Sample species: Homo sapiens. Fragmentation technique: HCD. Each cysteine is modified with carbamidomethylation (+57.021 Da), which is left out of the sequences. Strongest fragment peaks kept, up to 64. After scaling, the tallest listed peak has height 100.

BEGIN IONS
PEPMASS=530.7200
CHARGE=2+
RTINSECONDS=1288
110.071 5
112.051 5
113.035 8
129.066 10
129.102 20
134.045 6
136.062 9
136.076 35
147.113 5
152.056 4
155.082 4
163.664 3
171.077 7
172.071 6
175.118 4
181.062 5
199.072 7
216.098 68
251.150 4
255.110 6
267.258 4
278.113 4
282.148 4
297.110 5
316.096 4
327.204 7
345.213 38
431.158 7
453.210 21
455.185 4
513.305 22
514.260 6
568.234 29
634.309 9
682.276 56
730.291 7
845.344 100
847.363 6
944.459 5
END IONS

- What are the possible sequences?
  TNYNDRYD - 99%

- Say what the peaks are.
  y1 134.045
immonium Y 136.076
b2-17 199.072
b2 216.098
internal-NY 278.113
y2 297.110
y3 453.210
y4 568.234
y5 682.276
y6 845.344

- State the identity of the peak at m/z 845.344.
  What appears at m/z 845.344 is y6, namely the last 6 residues (YNDRYD), charge 1+.